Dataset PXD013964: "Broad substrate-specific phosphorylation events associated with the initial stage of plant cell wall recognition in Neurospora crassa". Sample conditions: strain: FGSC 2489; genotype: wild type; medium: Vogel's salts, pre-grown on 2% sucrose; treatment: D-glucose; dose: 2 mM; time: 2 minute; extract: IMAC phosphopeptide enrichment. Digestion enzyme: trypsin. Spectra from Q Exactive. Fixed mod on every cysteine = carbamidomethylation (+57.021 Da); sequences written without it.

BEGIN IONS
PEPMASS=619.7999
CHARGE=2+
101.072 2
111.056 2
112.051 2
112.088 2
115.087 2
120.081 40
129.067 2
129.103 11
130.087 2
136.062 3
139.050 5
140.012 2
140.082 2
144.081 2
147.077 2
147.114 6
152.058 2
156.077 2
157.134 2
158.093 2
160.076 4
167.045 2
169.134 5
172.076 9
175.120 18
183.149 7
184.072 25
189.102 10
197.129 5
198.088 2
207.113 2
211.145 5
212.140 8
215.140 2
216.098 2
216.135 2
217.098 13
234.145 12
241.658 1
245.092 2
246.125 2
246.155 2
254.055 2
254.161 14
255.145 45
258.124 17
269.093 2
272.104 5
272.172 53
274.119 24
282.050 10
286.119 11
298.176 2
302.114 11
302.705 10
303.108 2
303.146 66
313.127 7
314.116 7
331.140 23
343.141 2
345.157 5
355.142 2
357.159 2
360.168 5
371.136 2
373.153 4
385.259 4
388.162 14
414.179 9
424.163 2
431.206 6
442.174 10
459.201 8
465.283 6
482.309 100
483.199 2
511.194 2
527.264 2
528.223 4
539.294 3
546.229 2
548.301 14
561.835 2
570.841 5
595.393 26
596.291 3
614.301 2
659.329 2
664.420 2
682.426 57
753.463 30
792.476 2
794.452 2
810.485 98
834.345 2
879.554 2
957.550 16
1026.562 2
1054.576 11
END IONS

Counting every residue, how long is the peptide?
A total of 11 residues.

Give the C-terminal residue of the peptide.
R, that is, arginine.

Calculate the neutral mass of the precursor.
By the relation M = (m/z − 1.00728) × 2, M is 1237.585 Da.

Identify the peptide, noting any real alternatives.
{"NS(ph)FGASLPIPR": "99%"}

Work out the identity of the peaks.
101.072	int(GA-CO)
112.088	imm. R-NH3
120.081	imm. F
129.067	int(GA)
158.093	y1-NH3+
175.120	y1+
183.149	int(LP-CO)
184.072	b2-H3PO4+
198.088	int(GAS-H2O)
211.145	int(LP)
216.098	int(GAS)
254.055	a2+
254.161	y2-H2O+
255.145	y2-NH3+
272.172	y2+
282.050	b2+
298.176	int(SLP)
331.140	b3-H3PO4+
385.259	y3+
388.162	b4-H3PO4+
459.201	b5-H3PO4+
465.283	y4-NH3+
482.309	y4+
546.229	b6-H3PO4+
595.393	y5+
664.420	y6-H2O+
682.426	y6+
753.463	y7+
792.476	y8-H2O+
810.485	y8+
957.550	y9+

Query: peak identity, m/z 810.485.
m/z 810.485, ion y8+, the last 8 residues (GASLPIPR), charge 1+.